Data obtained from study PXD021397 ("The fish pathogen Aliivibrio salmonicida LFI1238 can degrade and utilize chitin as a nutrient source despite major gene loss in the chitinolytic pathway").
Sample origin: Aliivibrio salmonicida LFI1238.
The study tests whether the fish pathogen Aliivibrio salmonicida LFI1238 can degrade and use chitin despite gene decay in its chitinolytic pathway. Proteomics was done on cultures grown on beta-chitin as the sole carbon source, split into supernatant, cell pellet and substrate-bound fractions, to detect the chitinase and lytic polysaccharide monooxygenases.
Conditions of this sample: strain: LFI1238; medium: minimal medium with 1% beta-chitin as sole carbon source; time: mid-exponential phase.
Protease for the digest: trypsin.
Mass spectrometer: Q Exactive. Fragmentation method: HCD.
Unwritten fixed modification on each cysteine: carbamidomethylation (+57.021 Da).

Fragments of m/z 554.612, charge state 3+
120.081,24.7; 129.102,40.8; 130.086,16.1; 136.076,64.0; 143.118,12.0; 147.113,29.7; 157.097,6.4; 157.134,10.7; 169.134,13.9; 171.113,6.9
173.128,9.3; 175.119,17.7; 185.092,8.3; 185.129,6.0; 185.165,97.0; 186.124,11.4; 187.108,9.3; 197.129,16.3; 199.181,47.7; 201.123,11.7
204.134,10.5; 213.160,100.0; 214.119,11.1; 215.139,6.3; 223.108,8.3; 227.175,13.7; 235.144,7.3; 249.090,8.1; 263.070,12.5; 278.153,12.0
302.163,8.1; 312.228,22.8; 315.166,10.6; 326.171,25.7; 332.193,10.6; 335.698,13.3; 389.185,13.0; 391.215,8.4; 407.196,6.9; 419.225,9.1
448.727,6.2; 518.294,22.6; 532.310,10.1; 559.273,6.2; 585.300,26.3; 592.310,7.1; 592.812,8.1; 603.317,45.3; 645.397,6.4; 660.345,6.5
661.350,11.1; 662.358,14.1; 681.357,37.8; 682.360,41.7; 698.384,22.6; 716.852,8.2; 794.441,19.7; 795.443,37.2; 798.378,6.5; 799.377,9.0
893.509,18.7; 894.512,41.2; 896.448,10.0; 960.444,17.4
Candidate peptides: {"ALRDEIM(+15.99)DVPVEMK": 0.99}
Formula: C70H120N18O24S2; Monoisotopic mass: 1660.8164 Da; Share of listed intensity explained: 27%; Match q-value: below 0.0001; Protein: Flagellar motor switch protein FliM (fliM, B6EJD1); Organism: Aliivibrio salmonicida; Precursor neutral mass: 1660.814 Da; Residues whose order the peaks leave open: A1-L2, R3-E5, M7-D8, P10-V11
Annotation: 147.113 [y1+], 278.153 [y2+], 407.196 [y3+], 603.317 [y5+], 302.163 [y5++], 185.129 [b2+], 585.300 [b5+], 698.384 [b6+], 960.444 [b8+], 129.102 [y1-H2O+], 130.086 [y1-NH3+], 389.185 [y3-H2O+], 681.357 [b6-NH3+], 896.448 [b8-CH4SO+], 157.134 [a2+], 326.171 [internal PVE]